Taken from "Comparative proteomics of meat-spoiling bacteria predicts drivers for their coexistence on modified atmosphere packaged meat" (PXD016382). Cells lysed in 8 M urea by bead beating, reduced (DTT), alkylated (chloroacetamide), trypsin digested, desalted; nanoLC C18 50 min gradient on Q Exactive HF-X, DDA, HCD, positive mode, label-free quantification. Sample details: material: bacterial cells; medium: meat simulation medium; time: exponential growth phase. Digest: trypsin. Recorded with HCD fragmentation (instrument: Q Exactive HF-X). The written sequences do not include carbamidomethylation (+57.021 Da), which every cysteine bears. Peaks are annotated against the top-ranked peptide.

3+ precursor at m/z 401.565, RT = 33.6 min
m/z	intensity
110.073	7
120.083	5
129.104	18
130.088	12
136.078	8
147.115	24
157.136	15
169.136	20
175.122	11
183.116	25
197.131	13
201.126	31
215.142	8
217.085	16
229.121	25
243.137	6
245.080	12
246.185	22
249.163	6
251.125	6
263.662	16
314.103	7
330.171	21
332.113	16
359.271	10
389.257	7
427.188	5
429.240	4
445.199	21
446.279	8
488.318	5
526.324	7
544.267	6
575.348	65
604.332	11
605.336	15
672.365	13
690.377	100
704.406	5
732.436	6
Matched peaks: 147.115 y1 | 732.436 y6 | 229.121 b2 | 130.088 y1-NH3 | 201.126 a2 | 330.171 a3
Proposed sequence: IDELNTELKK (60%) / anything else (40%)
Precursor neutral mass: 1201.673 Da